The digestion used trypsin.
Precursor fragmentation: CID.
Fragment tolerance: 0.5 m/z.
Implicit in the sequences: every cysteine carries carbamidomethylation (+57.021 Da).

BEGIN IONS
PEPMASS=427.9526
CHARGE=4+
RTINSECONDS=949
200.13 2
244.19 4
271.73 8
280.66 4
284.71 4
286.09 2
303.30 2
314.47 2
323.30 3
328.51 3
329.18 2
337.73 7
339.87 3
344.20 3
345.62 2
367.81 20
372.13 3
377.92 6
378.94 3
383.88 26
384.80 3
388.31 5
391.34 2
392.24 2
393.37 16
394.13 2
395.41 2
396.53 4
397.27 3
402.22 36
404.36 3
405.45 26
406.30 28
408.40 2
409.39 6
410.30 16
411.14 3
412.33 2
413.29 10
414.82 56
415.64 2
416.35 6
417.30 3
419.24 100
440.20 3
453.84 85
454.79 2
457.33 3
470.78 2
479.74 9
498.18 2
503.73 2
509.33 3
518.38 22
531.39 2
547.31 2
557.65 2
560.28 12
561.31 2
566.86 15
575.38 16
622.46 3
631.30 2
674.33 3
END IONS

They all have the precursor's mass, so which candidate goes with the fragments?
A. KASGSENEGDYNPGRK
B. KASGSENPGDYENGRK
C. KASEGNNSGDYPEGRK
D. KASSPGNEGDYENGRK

Option A.

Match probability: 0.99
Assigned peaks: 303.30 (y2) | 344.20 (b4) | 367.81 (y6 2+) | 383.88 (y10 3+) | 393.37 (b8-H2O 2+) | 402.22 (b8 2+) | 413.29 (b5-H2O) | 453.84 (y8 2+) | 457.33 (y4) | 518.38 (y9 2+) | 560.28 (b6) | 561.31 (b6 isotope) | 575.38 (y10 2+) | 674.33 (b7)